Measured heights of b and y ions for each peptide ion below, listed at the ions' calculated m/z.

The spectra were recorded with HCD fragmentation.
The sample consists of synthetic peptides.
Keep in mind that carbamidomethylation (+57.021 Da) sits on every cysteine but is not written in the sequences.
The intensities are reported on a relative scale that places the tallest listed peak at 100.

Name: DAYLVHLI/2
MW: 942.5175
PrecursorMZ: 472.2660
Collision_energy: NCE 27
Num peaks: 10
132.102 31 y(1)
187.071 67 b(2)
245.186 15 y(2)
350.135 50 b(3)
379.234 24 y(6)(2+)
382.245 100 y(3)
463.219 8 b(4)
481.313 87 y(4)
594.397 95 y(5)
757.461 81 y(6)

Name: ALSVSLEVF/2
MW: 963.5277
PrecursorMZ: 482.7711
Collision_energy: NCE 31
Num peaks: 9
166.086 100 y(1)
185.128 4 b(2)
265.155 13 y(2)
272.160 1 b(3)
371.229 1 b(4)
458.261 3 b(5)
571.345 2 b(6)
700.388 14 b(7)
799.456 8 b(8)

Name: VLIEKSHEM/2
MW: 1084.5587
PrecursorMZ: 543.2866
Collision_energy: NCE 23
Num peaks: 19
150.058 3 y(1)
213.160 67 b(2)
279.101 6 y(2)
326.244 11 b(3)
404.240 2 b(7)(2+)
416.160 4 y(3)
437.210 83 y(7)(2+)
455.286 8 b(4)
468.761 61 b(8)(2+)
493.752 47 y(8)(2+)
503.192 9 y(4)
583.381 2 b(5)
631.287 18 y(5)
670.413 2 b(6)
760.329 47 y(6)
807.472 15 b(7)
873.413 100 y(7)
936.515 2 b(8)
986.498 5 y(8)

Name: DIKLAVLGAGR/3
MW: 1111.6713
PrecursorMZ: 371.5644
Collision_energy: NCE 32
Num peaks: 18
152.092 2 y(3)(2+)
175.119 15 y(1)
180.603 1 y(4)(2+)
229.118 1 b(2)
232.140 12 y(2)
237.145 1 y(5)(2+)
271.171 1 b(5)(2+)
303.178 11 y(3)
357.213 4 b(3)
360.199 100 y(4)
442.787 1 y(9)(2+)
470.297 7 b(4)
473.283 27 y(5)
541.334 18 b(5)
572.352 1 y(6)
640.403 8 b(6)
643.389 2 y(7)
756.473 1 y(8)

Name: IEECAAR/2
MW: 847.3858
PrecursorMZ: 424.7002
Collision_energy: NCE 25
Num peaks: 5
175.119 23 y(1)
243.134 54 b(2)
477.224 23 y(4)
606.266 100 y(5)
735.309 57 y(6)

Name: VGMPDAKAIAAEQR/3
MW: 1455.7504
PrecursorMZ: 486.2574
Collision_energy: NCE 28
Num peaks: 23
157.097 7 b(2)
175.119 3 y(1)
252.132 1 y(4)(2+)
287.651 1 y(5)(2+)
288.138 3 b(3)
303.178 9 y(2)
432.220 3 y(3)
442.239 1 b(9)(2+)
443.759 2 y(8)(2+)
479.277 16 y(9)(2+)
503.257 9 y(4)
536.791 5 y(10)(2+)
574.294 23 y(5)
585.317 100 y(11)(2+)
650.838 14 y(12)(2+)
679.348 51 y(13)(2+)
687.378 13 y(6)
758.416 19 y(7)
770.387 4 b(8)
886.510 4 y(8)
957.548 3 y(9)
1072.575 1 y(10)
1169.627 1 y(11)

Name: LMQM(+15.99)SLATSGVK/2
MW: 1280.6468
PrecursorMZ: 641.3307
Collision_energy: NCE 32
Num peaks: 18
147.113 35 y(1)
245.132 33 b(2)
246.181 6 y(2)
303.203 16 y(3)
373.190 29 b(3)
390.235 33 y(4)
455.239 5 y(9)(2+)
491.282 56 y(5)
519.268 22 y(10)(2+)
520.226 5 b(4)
562.320 90 y(6)
584.789 21 y(11)(2+)
675.404 31 y(7)
720.342 3 b(6)
762.436 100 y(8)
909.471 65 y(9)
1037.530 46 y(10)
1168.570 7 y(11)

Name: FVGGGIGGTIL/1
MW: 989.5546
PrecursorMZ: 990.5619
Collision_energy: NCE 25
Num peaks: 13
245.186 3 y(2)
418.208 9 b(5)
460.277 13 y(5)
531.293 81 b(6)
573.361 19 y(6)
588.314 29 b(7)
630.382 18 y(7)
645.336 30 b(8)
687.404 16 y(8)
744.425 90 y(9)
746.383 66 b(9)
843.493 6 y(10)
859.467 100 b(10)

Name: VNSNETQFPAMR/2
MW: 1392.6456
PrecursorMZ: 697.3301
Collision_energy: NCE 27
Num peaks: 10
175.119 16 y(1)
214.119 28 b(2)
301.151 12 b(3)
474.249 100 y(4)
621.318 47 y(5)
749.376 50 y(6)
850.424 67 y(7)
979.467 29 y(8)
1093.510 20 y(9)
1180.542 69 y(10)

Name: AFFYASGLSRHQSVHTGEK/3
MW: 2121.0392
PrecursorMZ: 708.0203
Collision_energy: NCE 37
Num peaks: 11
147.113 78 y(1)
219.113 100 b(2)
333.177 37 y(3)
366.181 31 b(3)
434.225 88 y(4)
571.283 46 y(5)
718.374 26 y(13)(2+)
761.890 35 y(14)(2+)
797.408 76 y(15)(2+)
878.940 47 y(16)(2+)
952.474 46 y(17)(2+)

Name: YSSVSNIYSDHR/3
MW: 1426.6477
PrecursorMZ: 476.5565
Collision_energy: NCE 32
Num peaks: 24
156.593 2 y(2)(2+)
175.119 16 y(1)
251.103 12 b(2)
257.622 3 y(4)(2+)
312.178 100 y(2)
338.135 1 b(3)
339.154 7 y(5)(2+)
395.696 4 y(6)(2+)
427.205 7 y(3)
437.203 2 b(4)
452.717 3 y(7)(2+)
496.233 15 y(8)(2+)
514.237 45 y(4)
524.235 1 b(5)
545.767 3 y(9)(2+)
589.283 5 y(10)(2+)
632.799 5 y(11)(2+)
638.278 3 b(6)
677.300 86 y(5)
751.362 2 b(7)
790.384 17 y(6)
904.427 11 y(7)
991.459 28 y(8)
1090.528 1 y(9)

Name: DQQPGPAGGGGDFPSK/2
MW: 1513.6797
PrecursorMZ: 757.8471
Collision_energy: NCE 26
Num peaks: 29
147.113 1 y(1)
234.145 1 y(2)
244.093 35 b(2)
331.198 12 y(3)
372.151 31 b(3)
469.204 1 b(4)
478.266 5 y(4)
495.238 3 y(11)(2+)
523.749 3 y(12)(2+)
526.226 2 b(5)
572.275 52 y(13)(2+)
593.293 1 y(5)
636.304 10 y(14)(2+)
650.314 1 y(6)
694.315 2 b(7)
700.334 1 y(15)(2+)
707.336 2 y(7)
751.337 1 b(8)
764.357 4 y(8)
808.358 1 b(9)
821.379 11 y(9)
865.380 1 b(10)
892.416 1 y(10)
989.469 11 y(11)
1037.428 1 b(12)
1046.490 7 y(12)
1143.543 100 y(13)
1184.497 3 b(13)
1271.601 1 y(14)

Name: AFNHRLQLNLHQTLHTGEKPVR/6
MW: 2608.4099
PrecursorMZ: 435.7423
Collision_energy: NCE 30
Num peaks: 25
175.119 38 y(1)
186.124 37 y(3)(2+)
219.113 13 b(2)
274.187 31 y(2)
343.203 18 y(6)(2+)
371.240 100 y(3)
393.727 38 y(7)(2+)
434.233 9 b(7)(2+)
448.914 4 b(11)(3+)
462.257 22 y(8)(2+)
468.257 26 y(12)(3+)
490.775 8 b(8)(2+)
491.600 11 b(12)(3+)
499.335 19 y(4)
525.283 7 b(13)(3+)
547.796 26 b(9)(2+)
569.322 15 y(10)(2+)
604.338 13 b(10)(2+)
624.346 33 y(16)(3+)
628.378 13 y(5)
633.352 14 y(11)(2+)
672.868 7 b(11)(2+)
685.399 20 y(6)
786.447 15 y(7)
787.421 8 b(13)(2+)

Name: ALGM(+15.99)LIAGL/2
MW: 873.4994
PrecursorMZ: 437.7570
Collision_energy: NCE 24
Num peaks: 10
132.102 100 y(1)
185.128 12 b(2)
189.123 92 y(2)
242.150 10 b(3)
260.160 36 y(3)
373.245 10 y(4)
502.269 31 b(5)
615.353 36 b(6)
686.391 26 b(7)
743.412 18 b(8)